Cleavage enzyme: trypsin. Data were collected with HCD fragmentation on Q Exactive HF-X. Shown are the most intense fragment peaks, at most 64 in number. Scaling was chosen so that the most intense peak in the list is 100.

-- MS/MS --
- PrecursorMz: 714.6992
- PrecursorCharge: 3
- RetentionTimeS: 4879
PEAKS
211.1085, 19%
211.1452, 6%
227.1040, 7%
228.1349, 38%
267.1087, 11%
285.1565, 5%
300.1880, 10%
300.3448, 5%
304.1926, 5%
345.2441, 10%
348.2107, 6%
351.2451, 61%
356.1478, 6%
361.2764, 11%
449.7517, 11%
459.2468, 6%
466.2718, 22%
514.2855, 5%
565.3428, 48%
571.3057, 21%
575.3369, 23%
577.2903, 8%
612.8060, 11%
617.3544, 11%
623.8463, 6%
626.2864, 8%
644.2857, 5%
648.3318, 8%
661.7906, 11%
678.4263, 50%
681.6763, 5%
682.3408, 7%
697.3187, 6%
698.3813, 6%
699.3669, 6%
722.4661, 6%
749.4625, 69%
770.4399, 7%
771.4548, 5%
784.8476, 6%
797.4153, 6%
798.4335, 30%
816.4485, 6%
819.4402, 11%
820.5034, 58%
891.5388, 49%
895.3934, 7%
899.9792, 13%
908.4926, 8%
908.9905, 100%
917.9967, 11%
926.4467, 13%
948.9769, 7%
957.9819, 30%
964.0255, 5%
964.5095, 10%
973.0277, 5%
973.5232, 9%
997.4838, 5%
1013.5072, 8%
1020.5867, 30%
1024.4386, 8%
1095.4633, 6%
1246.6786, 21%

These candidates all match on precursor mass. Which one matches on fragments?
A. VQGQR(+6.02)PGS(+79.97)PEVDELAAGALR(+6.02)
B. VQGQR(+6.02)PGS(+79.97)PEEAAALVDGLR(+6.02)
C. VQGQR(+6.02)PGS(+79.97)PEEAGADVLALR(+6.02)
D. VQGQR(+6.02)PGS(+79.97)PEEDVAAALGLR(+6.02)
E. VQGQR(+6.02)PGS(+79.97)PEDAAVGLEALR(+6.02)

Which one? B, VQGQR(+6.02)PGS(+79.97)PEEAAALVDGLR(+6.02). Matched b and y fragment ions: 7 for A, 17 for B, 11 for C, 10 for D and 8 for E.

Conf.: confident, 99%
Fragment ions:
b2-NH3 211.1085
internal PE 227.1040
b2 228.1349
b3 285.1565
internal GQR(+6.02) 348.2107
y3 351.2451
internal PEE 356.1478
y4 466.2718
y5 565.3428
b5 575.3369
b11-H3PO4^2 577.2903
b12-H3PO4^2 612.8060
y12^2 623.8463
b11^2 626.2864
b13-H3PO4^2 648.3318
b12^2 661.7906
y6 678.4263
y19^3 681.6763
b13^2 697.3187
y7 749.4625
b8-H3PO4 798.4335
y16-H3PO4^2 816.4485
y8 820.5034
y9 891.5388
y18-H3PO4^2 908.9905
y18-H2O^2 948.9769
y18^2 957.9819
y19-H3PO4^2 973.0277
y19-H3PO4^2+i 973.5232
y19-NH3^2 1013.5072
y10 1020.5867
y12 1246.6786